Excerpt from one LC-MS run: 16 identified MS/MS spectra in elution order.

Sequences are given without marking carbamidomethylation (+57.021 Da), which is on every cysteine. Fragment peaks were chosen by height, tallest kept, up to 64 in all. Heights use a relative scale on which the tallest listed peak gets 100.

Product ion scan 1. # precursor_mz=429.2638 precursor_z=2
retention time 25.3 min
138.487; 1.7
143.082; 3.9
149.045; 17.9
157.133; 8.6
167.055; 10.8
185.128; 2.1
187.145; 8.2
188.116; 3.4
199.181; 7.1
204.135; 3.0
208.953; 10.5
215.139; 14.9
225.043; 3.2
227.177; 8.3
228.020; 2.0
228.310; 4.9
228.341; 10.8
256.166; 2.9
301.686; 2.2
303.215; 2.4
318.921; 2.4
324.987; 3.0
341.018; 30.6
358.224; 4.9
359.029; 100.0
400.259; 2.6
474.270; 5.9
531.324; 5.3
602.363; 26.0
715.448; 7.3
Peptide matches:
#1 AAIALDRK, 98%
Molecular formula: C37H68N12O11 | Order not fixed by the main ion series: L5-D6, R7-K8
Fragment matches: y2 303.215 | y4 531.324 | y5 602.363 | y5(2+) 301.686 | y6 715.448 | y6(2+) 358.224 | b2 143.082 | b3 256.166

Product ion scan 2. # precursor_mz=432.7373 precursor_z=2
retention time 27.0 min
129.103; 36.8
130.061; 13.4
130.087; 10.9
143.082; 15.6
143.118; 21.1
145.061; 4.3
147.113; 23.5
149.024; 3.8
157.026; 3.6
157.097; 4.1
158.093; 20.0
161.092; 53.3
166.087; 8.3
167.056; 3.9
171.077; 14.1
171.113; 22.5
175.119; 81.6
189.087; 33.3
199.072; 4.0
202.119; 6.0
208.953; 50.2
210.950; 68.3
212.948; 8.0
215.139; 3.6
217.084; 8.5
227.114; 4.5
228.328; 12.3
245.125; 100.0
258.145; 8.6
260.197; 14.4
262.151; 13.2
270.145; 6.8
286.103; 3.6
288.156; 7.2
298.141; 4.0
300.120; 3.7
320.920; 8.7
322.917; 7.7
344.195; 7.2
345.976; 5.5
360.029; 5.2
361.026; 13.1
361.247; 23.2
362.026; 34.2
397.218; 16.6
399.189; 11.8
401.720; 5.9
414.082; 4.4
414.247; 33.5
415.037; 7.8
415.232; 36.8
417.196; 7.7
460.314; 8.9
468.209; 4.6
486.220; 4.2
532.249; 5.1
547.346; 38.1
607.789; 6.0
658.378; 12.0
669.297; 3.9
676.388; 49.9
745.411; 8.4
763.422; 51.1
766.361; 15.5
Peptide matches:
#1 TSESVTIK, 99%
Molecular formula: C36H65N9O15 | Order not fixed by the main ion series: none
Fragment matches: y1 147.113 | y2 260.197 | y3 361.247 | y4 460.314 | y5 547.346 | y6 676.388 | y7 763.422 | b2 189.087 | y1-H2O 129.103 | y1-NH3 130.087 | y6-H2O 658.378 | y7-H2O 745.411 | b2-H2O 171.077 | b3-H2O 300.120 | b5-H2O 486.220 | a2 161.092 | internal SVT-H2O 270.145 | internal SVT 288.156 | internal ESVT 417.196

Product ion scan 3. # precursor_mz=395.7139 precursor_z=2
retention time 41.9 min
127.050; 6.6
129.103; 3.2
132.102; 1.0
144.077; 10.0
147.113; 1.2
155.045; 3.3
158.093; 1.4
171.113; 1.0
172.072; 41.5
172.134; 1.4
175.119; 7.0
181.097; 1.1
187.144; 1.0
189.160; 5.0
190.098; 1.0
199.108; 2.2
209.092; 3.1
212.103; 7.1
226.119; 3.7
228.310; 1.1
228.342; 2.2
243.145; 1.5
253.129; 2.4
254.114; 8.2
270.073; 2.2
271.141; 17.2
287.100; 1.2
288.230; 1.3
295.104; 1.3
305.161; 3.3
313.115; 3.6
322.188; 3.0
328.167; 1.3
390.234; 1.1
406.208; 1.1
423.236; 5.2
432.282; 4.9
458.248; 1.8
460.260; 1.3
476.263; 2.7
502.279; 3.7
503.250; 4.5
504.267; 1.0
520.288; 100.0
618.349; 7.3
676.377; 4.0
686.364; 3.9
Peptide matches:
#1 NGVPTFR, 99%
Molecular formula: C35H55N11O10 | Order not fixed by the main ion series: none
Fragment matches: y1 175.119 | y2 322.188 | y3 423.236 | y4 520.288 | y6 676.377 | b2 172.072 | b3 271.141 | y1-NH3 158.093 | y2-NH3 305.161 | y3-NH3 406.208 | y4-H2O 502.279 | b2-NH3 155.045 | b3-H2O 253.129 | b3-NH3 254.114 | a2 144.077 | a3 243.145 | internal PT-CO 171.113 | internal PT-H2O 181.097 | internal PT 199.108

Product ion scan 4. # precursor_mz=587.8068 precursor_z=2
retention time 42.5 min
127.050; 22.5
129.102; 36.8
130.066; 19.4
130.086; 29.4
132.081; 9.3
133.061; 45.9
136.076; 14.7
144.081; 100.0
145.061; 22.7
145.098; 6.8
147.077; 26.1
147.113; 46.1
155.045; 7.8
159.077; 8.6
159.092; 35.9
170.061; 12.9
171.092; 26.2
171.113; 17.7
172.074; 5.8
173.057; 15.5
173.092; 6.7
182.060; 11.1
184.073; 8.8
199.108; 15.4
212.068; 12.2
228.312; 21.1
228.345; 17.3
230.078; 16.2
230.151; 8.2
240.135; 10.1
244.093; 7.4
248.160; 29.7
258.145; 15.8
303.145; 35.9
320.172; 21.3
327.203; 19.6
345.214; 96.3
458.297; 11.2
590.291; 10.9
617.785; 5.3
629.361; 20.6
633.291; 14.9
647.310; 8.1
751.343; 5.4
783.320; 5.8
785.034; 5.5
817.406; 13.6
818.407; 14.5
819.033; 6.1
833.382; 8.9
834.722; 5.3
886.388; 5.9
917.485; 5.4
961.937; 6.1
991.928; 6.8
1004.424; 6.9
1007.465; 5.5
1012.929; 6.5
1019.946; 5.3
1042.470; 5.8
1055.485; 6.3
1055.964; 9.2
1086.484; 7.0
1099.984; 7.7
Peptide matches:
#1 TGVVDISNANGK, 90%
Molecular formula: C48H83N15O19 | Order not fixed by the main ion series: T1-G2, D5-I6, S7-G11
Fragment matches: y1 147.113 | y6 590.291 | y8 818.407 | b2 159.077 | b3 258.145 | y1-H2O 129.102 | y1-NH3 130.086 | b3-H2O 240.135 | a3 230.151

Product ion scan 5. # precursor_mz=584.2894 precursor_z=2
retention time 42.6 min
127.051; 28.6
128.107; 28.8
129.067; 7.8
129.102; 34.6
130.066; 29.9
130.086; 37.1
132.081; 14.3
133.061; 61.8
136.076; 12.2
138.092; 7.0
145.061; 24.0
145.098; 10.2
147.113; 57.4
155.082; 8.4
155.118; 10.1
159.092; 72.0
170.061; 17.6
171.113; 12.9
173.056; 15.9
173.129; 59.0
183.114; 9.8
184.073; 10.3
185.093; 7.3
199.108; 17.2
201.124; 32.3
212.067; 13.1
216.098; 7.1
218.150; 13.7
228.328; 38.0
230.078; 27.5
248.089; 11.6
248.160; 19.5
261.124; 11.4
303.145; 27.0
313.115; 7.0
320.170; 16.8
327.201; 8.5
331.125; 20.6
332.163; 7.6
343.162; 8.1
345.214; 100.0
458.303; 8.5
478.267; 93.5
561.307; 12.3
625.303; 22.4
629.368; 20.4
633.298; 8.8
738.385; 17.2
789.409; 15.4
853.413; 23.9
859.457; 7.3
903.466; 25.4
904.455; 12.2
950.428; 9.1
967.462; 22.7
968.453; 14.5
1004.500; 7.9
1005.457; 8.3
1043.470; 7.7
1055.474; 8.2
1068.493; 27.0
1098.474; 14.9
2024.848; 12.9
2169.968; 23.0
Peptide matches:
#1 VTNDLM[Oxidation]PYAK, 99%
Molecular formula: C51H82N12O17S | Order not fixed by the main ion series: V1-T2, P7-Y8
Fragment matches: y1 147.113 | y2 218.150 | y4 478.267 | y5 625.303 | y6 738.385 | y7 853.413 | y8 967.462 | b2 201.124 | b8 950.428 | y1-H2O 129.102 | y1-NH3 130.086 | y5-CH4SO 561.307 | b2-H2O 183.114 | a2 173.129 | internal TND-H2O 313.115 | internal TND 331.125 | internal PYA 332.163 | internal NDL 343.162 | imm Y 136.076

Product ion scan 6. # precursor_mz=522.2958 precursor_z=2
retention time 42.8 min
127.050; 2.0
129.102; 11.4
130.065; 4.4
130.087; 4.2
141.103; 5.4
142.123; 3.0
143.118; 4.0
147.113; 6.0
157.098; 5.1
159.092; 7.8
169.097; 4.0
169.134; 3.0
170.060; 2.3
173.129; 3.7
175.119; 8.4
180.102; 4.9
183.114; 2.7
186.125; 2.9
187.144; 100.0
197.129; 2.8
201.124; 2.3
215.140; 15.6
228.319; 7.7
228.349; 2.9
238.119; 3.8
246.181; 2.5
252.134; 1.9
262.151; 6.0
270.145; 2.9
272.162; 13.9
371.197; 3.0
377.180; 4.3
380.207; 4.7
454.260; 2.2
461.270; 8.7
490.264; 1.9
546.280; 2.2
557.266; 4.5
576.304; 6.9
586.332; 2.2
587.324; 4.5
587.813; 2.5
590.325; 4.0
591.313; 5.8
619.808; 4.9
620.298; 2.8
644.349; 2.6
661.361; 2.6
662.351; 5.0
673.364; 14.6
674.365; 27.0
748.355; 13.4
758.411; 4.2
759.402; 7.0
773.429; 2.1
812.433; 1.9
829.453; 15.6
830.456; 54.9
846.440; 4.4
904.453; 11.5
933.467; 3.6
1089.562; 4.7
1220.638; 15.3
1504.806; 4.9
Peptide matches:
#1 TIGVSGTGPVR, 99%
Molecular formula: C44H78N14O15 | Order not fixed by the main ion series: T1-I2, V4-S5, G6-V10
Fragment matches: y1 175.119 | y6 586.332 | y9 829.453 | b2 215.140 | b3 272.162 | y9-NH3 812.433 | b2-H2O 197.129 | a2 187.144

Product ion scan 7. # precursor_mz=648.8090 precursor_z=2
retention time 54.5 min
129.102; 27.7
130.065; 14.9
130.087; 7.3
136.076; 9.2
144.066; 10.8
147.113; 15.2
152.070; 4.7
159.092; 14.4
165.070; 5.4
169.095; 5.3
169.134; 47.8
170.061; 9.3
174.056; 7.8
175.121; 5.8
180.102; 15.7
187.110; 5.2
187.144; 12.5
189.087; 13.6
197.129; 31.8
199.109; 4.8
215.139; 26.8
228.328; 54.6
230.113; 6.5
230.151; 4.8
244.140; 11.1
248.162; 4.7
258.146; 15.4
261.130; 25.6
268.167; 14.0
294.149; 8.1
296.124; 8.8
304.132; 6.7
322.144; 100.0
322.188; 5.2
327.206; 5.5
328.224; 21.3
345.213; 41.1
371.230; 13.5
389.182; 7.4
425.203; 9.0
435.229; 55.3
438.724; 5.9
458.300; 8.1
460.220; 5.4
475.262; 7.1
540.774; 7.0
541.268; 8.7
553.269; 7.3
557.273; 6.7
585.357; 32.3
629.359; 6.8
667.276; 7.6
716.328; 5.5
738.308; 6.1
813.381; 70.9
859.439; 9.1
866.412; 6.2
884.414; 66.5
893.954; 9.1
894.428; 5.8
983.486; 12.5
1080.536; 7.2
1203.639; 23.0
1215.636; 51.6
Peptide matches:
#1 DTPVAPYQYDK, 99%
Molecular formula: C59H85N13O20 | Order not fixed by the main ion series: D1-T2, Y9-D10
Fragment matches: y1 147.113 | y3 425.203 | y4 553.269 | y5 716.328 | y6 813.381 | y7 884.414 | y8 983.486 | y9 1080.536 | y9(2+) 540.774 | y1-H2O 129.102 | y1-NH3 130.087 | y7-H2O 866.412 | b3-H2O 296.124 | a2 189.087 | internal PVA 268.167 | internal PYQ 389.182 | internal APYQ 460.220 | internal PYQYD 667.276 | imm Y 136.076

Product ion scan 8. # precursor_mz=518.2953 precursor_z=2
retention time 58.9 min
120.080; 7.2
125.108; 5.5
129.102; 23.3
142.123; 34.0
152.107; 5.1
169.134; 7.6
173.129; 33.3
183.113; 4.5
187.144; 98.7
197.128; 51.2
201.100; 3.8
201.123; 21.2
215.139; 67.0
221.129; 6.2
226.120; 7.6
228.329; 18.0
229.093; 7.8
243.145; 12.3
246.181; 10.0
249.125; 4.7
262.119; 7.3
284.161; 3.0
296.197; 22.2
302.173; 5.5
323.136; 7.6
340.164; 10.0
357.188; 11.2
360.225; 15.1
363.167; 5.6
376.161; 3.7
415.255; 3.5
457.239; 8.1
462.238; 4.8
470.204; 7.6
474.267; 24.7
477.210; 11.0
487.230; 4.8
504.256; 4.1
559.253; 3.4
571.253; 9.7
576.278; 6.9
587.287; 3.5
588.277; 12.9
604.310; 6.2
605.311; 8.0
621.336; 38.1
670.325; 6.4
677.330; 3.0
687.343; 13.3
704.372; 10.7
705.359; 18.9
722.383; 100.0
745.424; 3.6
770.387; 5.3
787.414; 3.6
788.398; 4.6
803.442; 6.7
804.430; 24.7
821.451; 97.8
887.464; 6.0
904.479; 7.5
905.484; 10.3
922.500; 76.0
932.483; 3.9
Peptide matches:
#1 LTGYLNQVK, 90%
Molecular formula: C47H78N12O14 | Order not fixed by the main ion series: G3-Q7, V8-K9
Fragment matches: y2 246.181 | y7 821.451 | y8 922.500 | b2 215.139 | y1-H2O 129.102 | y7-NH3 804.430 | y8-H2O 904.479 | y8-NH3 905.484 | b2-H2O 197.128 | a2 187.144

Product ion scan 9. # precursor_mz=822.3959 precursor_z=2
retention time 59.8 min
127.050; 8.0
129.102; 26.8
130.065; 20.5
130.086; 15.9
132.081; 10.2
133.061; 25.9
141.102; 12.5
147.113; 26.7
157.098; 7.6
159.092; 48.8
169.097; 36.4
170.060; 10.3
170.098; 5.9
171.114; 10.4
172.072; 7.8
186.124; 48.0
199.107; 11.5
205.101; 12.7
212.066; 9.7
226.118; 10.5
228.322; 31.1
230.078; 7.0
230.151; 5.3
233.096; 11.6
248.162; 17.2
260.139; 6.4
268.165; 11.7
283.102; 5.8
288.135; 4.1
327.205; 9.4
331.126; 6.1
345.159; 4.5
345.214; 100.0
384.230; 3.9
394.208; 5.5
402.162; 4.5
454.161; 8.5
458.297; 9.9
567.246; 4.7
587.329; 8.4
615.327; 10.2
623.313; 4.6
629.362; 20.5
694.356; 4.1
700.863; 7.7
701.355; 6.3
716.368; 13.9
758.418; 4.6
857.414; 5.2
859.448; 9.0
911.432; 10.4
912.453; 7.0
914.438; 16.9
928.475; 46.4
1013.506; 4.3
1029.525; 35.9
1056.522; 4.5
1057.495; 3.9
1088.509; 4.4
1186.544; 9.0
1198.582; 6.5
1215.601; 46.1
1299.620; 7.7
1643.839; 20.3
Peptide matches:
#1 TMVNGQVGYTQFGNK, 90%
Molecular formula: C71H110N20O23S | Order not fixed by the main ion series: T1-M2, V3-N4, G5-Q6, T10-N14
Fragment matches: y1 147.113 | y6 694.356 | y7 857.414 | y8 914.438 | y9 1013.506 | y11 1198.582 | b2 233.096 | y1-H2O 129.102 | y1-NH3 130.086 | a2 205.101

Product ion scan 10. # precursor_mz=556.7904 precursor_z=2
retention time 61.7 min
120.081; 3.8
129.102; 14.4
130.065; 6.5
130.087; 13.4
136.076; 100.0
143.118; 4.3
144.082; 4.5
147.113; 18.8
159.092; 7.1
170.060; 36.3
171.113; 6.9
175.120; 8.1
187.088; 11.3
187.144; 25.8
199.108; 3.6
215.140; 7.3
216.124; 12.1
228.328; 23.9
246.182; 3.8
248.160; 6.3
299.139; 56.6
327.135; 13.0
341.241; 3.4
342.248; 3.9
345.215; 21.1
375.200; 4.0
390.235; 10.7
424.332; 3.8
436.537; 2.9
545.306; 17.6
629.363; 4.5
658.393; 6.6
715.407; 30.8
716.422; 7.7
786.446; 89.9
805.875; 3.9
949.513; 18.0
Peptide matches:
#1 YYAGLGIAER, 99%
Molecular formula: C51H77N13O15 | Order not fixed by the main ion series: G6-I7, A8-E9
Fragment matches: y1 175.120 | y3 375.200 | y5 545.306 | y6 658.393 | y7 715.407 | y8 786.446 | y9 949.513 | b2 327.135 | a2 299.139 | internal GL-CO 143.118 | internal GL 171.113 | imm Y 136.076

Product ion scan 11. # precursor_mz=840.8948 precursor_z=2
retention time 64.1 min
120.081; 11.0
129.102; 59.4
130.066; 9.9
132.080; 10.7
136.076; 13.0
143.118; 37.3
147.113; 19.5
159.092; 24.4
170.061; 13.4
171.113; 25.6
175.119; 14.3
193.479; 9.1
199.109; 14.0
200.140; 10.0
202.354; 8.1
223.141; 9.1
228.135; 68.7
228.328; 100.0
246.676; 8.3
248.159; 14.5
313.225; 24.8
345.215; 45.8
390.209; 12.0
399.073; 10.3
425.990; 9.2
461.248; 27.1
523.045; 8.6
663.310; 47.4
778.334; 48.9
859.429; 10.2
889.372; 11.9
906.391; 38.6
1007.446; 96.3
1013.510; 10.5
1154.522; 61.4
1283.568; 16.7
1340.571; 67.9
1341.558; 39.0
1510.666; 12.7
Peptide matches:
#1 VAGLGEFTQDSDANTR, 99%
Molecular formula: C69H109N21O28 | Order not fixed by the main ion series: V1-A2, S11-D12, N14-T15
Fragment matches: y1 175.119 | y3 390.209 | y4 461.248 | y6 663.310 | y7 778.334 | y8 906.391 | y9 1007.446 | y10 1154.522 | y11 1283.568 | y12 1340.571 | y14 1510.666 | b2 171.113 | b3 228.135 | y8-NH3 889.372 | a2 143.118 | a3 200.140 | imm F 120.081

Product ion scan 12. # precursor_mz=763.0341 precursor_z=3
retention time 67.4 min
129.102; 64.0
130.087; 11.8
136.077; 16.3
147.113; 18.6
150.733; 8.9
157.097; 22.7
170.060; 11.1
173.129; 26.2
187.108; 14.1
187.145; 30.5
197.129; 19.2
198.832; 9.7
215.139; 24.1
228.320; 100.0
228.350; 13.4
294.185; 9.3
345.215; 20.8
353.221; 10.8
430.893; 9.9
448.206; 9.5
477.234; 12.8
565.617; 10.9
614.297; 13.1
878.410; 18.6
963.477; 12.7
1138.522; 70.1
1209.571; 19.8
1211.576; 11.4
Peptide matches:
#1 GVITVGTEGTYAPYTYHDASGK, 90%
Molecular formula: C102H151N25O35 | Order not fixed by the main ion series: G1-V2, I3-Y11, P13-Y14, T15-Y16, D18-G21
Fragment matches: y1 147.113 | y5 477.234 | y6 614.297 | y8 878.410 | y10 1138.522 | y11 1209.571 | b2 157.097 | y1-NH3 130.087 | y2-NH3 187.108 | b4-H2O 353.221 | a2 129.102 | internal IT-CO 187.145 | internal IT-H2O 197.129 | internal IT 215.139 | imm Y 136.077

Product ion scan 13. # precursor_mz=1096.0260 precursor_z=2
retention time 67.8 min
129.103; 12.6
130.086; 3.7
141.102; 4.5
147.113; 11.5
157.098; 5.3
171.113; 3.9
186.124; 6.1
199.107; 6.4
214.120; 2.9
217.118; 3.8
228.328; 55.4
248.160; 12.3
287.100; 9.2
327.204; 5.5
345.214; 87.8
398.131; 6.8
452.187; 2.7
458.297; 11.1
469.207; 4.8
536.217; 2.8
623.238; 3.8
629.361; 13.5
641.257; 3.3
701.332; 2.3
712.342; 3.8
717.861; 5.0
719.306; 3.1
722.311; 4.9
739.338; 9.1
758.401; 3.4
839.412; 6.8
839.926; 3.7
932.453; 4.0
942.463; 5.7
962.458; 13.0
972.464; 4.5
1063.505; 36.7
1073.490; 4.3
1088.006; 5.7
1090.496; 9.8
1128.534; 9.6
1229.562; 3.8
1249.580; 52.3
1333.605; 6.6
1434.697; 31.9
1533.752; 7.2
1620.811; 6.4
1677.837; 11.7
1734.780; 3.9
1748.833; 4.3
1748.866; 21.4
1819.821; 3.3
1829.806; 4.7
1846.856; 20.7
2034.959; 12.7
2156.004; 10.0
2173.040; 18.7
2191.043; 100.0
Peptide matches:
#1 GVGNDAGSVKWTCTEGNLPTK, 99%
Molecular formula: C92H147N27O33S | Order not fixed by the main ion series: G1-V2, K10-T14, G16-N17
Fragment matches: y1 147.113 | y2 248.160 | y3 345.214 | y4 458.297 | y6 629.361 | y7 758.401 | y12 1434.697 | y12(2+) 717.861 | y13 1533.752 | y14 1620.811 | y15 1677.837 | y15(2+) 839.412 | y16 1748.866 | y17(2+) 932.453 | y19 2034.959 | b2 157.098 | b3 214.120 | b18 1846.856 | b19(2+) 972.464 | y1-NH3 130.086 | y3-H2O 327.204 | b8-NH3 641.257 | b9-H2O 739.338 | b18-NH3 1829.806 | a2 129.103 | a3 186.124 | precursor 2191.043 | internal PT-CO 171.113 | internal PT 199.107 | internal GND 287.100

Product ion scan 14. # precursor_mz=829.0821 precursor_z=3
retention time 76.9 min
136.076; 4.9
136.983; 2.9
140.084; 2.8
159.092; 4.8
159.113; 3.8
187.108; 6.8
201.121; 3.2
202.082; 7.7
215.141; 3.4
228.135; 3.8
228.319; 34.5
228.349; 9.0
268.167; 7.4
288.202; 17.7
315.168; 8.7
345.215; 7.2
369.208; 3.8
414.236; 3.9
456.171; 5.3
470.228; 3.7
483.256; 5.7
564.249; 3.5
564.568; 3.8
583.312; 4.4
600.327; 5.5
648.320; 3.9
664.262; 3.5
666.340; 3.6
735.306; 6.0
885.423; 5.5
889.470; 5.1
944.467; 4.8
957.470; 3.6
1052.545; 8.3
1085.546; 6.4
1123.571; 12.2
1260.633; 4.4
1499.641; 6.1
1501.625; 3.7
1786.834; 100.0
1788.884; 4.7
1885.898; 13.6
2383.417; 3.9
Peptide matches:
#1 VSVSNLVPADGDAHAYQLTSGDIR, 90%
Molecular formula: C106H169N31O38 | Order not fixed by the main ion series: V1-S2, V3-L6, P8-D12, Q17-L18, T19-D22, I23-R24
Fragment matches: y2 288.202 | y6 648.320 | y8 889.470 | y9 1052.545 | y10 1123.571 | y11 1260.633 | y12(2+) 666.340 | y17 1786.834 | y18 1885.898 | b2 187.108 | b6 600.327 | b3-H2O 268.167 | b5-NH3 470.228 | b6-NH3 583.312 | a2 159.113 | internal SN 202.082 | internal LT 215.141 | internal NL 228.135 | internal SNL 315.168 | internal VSNL 414.236 | internal PADGD 456.171 | imm Y 136.076

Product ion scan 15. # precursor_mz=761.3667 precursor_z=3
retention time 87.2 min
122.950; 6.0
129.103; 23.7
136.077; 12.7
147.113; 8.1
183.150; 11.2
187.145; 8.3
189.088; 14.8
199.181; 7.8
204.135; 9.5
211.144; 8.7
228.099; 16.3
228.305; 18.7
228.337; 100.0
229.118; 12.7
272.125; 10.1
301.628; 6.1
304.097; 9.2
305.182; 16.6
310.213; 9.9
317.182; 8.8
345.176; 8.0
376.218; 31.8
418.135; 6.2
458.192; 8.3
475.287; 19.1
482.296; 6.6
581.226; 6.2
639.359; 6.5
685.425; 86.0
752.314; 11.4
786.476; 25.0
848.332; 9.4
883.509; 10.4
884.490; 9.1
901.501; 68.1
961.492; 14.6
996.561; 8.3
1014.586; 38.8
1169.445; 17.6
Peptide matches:
#1 STGVDEYNMGDVLDTPIVATGK, 99%
Molecular formula: C97H156N24O37S | Order not fixed by the main ion series: S1-T2, G3-V4, D5-Y7, N8-D11, P16-I17
Fragment matches: y1 147.113 | y2 204.135 | y3 305.182 | y4 376.218 | y5 475.287 | y7 685.425 | y8 786.476 | y9 901.501 | y10 1014.586 | b2 189.088 | b4 345.176 | b7 752.314 | b11 1169.445 | y1-H2O 129.103 | b3-H2O 228.099 | a4 317.182 | internal PI-CO 183.150 | internal PI 211.144 | internal LD 229.118 | internal GVD 272.125 | internal MGD 304.097 | internal PIV 310.213 | internal PIVAT 482.296 | imm Y 136.077

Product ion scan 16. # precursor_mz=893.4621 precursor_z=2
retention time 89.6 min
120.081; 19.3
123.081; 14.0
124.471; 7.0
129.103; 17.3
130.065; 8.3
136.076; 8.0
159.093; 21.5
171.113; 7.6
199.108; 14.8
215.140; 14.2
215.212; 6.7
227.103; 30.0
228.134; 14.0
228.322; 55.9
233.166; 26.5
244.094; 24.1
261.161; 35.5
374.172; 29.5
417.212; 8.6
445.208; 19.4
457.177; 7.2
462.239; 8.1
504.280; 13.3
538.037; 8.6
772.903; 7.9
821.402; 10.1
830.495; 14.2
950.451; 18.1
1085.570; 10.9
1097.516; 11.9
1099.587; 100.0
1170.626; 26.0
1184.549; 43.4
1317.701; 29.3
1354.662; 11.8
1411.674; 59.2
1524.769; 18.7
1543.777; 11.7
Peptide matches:
#1 EIPEFAPGDTVVVWAR, 90%
Molecular formula: C83H124N20O24 | Order not fixed by the main ion series: E1-I2, P3-E4, P7-D9, T10-V13, W14-R16
Fragment matches: y7 830.495 | y10 1099.587 | y11 1170.626 | y12 1317.701 | y14 1543.777 | b13 1354.662 | a2 215.140 | internal PEF 374.172 | internal PEFA 445.208 | imm F 120.081 | imm W 159.093

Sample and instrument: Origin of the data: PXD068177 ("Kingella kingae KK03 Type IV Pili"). The sample originates from Kingella kingae PYKK081. Recorded for this sample: strain: KK03; genotype: wild type; material: purified type IV pili; medium: chocolate agar. The peptides come from proteins digested with trypsin. Measured on Orbitrap Exploris 480.